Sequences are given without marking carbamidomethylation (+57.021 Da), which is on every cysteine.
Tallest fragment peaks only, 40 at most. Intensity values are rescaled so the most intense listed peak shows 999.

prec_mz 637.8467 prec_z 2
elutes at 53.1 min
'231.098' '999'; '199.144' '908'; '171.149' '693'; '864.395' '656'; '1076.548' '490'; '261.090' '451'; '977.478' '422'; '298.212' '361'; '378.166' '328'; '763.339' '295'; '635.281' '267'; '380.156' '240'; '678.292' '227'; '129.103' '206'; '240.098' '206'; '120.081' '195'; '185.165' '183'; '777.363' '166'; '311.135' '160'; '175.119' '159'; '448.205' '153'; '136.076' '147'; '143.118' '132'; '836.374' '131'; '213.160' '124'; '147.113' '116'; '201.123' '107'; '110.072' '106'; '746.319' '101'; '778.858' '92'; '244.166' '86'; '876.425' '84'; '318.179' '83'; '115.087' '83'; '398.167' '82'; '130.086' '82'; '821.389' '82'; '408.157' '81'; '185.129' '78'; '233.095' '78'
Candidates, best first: {"VVVLSVTEGEDK": "99%"}
Modifications: none
Explained intensity: 61%
Backbone bonds with an ion: 7 of 11
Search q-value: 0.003
Observed mass: 1273.679 Da
Ions assigned:
  147.113 y1
  448.205 y4
  678.292 y6
  777.363 y7
  864.395 y8
  977.478 y9
  1076.548 y10
  199.144 b2
  298.212 b3
  129.103 y1-H2O
  130.086 y1-NH3
  171.149 a2
  185.165 internal VL-CO
  201.123 internal LS
  213.160 internal VL
  231.098 internal TE

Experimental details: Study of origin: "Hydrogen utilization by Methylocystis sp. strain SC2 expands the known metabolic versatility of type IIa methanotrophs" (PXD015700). Material from Methylocystis hydrogenophila was analysed. Sample conditions: strain: SC2; material: cells. Peptides were generated by digestion with trypsin. Mass spectrometer used: Q Exactive.